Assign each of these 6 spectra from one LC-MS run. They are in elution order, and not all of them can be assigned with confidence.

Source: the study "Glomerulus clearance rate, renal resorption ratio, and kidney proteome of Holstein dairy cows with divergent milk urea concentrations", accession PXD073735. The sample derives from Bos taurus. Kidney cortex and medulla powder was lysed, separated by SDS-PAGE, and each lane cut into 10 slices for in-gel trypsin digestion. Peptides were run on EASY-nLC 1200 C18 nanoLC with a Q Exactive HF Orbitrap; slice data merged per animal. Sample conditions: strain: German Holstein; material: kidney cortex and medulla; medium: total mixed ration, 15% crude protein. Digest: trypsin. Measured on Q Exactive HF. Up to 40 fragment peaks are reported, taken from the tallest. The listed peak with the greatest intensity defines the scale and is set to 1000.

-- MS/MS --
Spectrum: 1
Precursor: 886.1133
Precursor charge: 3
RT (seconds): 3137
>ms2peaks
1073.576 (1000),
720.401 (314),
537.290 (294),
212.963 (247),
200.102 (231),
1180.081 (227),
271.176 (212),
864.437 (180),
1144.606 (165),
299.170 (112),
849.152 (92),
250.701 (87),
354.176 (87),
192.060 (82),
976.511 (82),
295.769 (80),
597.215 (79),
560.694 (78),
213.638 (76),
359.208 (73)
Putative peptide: AAGVTDGDEVAKAQQAAPGGAAPTIFSR (tentative, 60%) or none of these (tentative, 40%)
Fragment annotation: [(200.102, "b3"), (271.176, "a4"), (299.170, "b4"), (354.176, "internal PGGAA"), (537.290, "y11^2+"), (720.401, "y6"), (976.511, "y10"), (1073.576, "y11"), (1144.606, "y12")]

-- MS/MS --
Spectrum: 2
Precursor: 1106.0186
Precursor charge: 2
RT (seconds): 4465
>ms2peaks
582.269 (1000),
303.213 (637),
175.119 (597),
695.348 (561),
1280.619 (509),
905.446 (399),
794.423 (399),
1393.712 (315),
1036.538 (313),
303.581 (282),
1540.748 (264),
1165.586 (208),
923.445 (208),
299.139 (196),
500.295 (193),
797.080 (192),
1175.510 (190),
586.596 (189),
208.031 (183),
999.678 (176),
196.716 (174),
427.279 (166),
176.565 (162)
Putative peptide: YYGGTEFIDELEVLC(+47.98)QKR (good, 85%) or none of these (speculative, 15%)
Theoretical neutral mass: 2210.0202 Da | Error: +1.1 ppm | Explained intensity: 77% | Residues the ladder does not order: Y1-E6, C15-Q16
Fragment annotation: [(175.119, "y1"), (299.139, "a2"), (303.213, "y2"), (582.269, "y4"), (695.348, "y5"), (794.423, "y6"), (905.446, "y7-H2O"), (923.445, "y7"), (1036.538, "y8"), (1165.586, "y9"), (1175.510, "b10"), (1280.619, "y10"), (1393.712, "y11"), (1540.748, "y12")]

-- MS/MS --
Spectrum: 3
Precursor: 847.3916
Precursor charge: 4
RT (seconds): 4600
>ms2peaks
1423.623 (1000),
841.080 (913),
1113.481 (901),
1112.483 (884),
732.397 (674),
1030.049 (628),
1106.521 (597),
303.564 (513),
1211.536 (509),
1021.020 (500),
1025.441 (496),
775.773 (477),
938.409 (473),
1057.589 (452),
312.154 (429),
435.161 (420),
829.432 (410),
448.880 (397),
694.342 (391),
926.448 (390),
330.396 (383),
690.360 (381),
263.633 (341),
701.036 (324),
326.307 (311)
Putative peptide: NLN(+0.98)SDM(+15.99)DSILASLKMPSQPDVSSDEDIQYR as its M+1 isotope (speculative, 25%) or N(+0.98)LNSDM(+15.99)DSILASLKMPSQPDVSSDEDIQYR as its M+1 isotope (speculative, 15%) or NLNSDM(+15.99)DSILASLKMPSQPDVSSDEDIQYR as its M+2 isotope (speculative, 5%) or NLNSDM(+15.99)DSILASLKMPSQ(+0.98)PDVSSDEDIQYR as its M+1 isotope (speculative, 5%) or none of these (tentative, 50%)
A deamidated peptide is hard to tell from a heavier isotope of the unmodified one.
Fragment annotation (top candidate): [(312.154, "internal PDV"), (694.342, "y5"), (938.409, "y7"), (1025.441, "y8"), (1112.483, "y9"), (1113.481, "y9 isotope"), (1211.536, "y10"), (1423.623, "y12")]

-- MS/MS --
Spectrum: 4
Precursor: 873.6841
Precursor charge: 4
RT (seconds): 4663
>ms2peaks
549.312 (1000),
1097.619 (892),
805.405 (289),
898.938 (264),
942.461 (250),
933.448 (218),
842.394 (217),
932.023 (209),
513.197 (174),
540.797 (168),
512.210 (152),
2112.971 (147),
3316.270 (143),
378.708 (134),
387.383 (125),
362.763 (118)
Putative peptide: FN(+0.98)GGGHINHSIFWTNLSPNGGGEPQGELLEAIK (tentative, 40%) or FNGGGHIN(+0.98)HSIFWTNLSPNGGGEPQGELLEAIK (speculative, 5%) or FNGGGHINHSIFWTN(+0.98)LSPNGGGEPQGELLEAIK (speculative, 5%) or none of these (tentative, 50%)
Localization is not certain.
Fragment annotation (top candidate): [(540.797, "y10-NH3^2+"), (549.312, "y10^2+"), (842.394, "b15^2+"), (898.938, "b16^2+"), (933.448, "b17-H2O^2+"), (942.461, "b17^2+"), (1097.619, "y10")]

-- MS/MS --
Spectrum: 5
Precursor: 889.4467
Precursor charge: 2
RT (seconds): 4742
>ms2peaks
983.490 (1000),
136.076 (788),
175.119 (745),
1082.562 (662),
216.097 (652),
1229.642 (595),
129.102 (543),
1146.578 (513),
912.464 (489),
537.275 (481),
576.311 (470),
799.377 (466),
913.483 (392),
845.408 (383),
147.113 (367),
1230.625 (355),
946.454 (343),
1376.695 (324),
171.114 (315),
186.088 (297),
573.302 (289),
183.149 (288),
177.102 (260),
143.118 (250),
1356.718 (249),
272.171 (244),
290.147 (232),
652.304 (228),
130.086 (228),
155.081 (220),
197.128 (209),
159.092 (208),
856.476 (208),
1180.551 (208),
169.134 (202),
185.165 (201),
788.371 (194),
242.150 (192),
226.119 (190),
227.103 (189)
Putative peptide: SQGQFFVALFDYQAR as its M+1 isotope (good, 90%)
Theoretical neutral mass: 1775.8631 Da | Explained intensity: 52% | Residues the ladder does not order: G3-Q4, Y12-A14
Fragment annotation: [(136.076, "Imm-Y"), (143.118, "internal VA-CO"), (171.114, "internal VA"), (175.119, "y1"), (186.088, "internal QG"), (216.097, "b2"), (537.275, "y4"), (652.304, "y5"), (799.377, "y6"), (845.408, "y14^2+"), (912.464, "y7"), (983.490, "y8"), (1082.562, "y9"), (1229.642, "y10"), (1376.695, "y11")]

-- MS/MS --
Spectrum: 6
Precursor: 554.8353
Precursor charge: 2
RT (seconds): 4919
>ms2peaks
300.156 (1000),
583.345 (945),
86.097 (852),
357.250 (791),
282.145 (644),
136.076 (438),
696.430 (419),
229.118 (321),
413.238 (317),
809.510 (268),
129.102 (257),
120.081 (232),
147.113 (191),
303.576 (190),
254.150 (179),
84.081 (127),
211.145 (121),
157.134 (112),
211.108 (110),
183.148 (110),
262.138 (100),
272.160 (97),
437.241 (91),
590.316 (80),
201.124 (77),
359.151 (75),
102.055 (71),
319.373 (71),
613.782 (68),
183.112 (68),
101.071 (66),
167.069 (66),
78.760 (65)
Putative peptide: (+27.99)-LSALLPEPLK (good, 85%) or none of these (speculative, 15%)
Theoretical neutral mass: 1107.6540 Da | Error: +1.9 ppm | Explained intensity: 79% | Residues the ladder does not order: L1-S2, P6-E7, P8-L9
Fragment annotation: [(84.081, "Imm-K-NH3"), (86.097, "Imm-L/I"), (102.055, "Imm-E"), (129.102, "y1-H2O"), (147.113, "y1"), (183.148, "internal LP-CO"), (201.124, "a2"), (211.108, "b2-H2O"), (211.145, "internal LP"), (229.118, "b2"), (272.160, "a3"), (282.145, "b3-H2O"), (300.156, "b3"), (357.250, "y3"), (413.238, "b4"), (437.241, "internal LPEP"), (583.345, "y5"), (696.430, "y6"), (809.510, "y7")]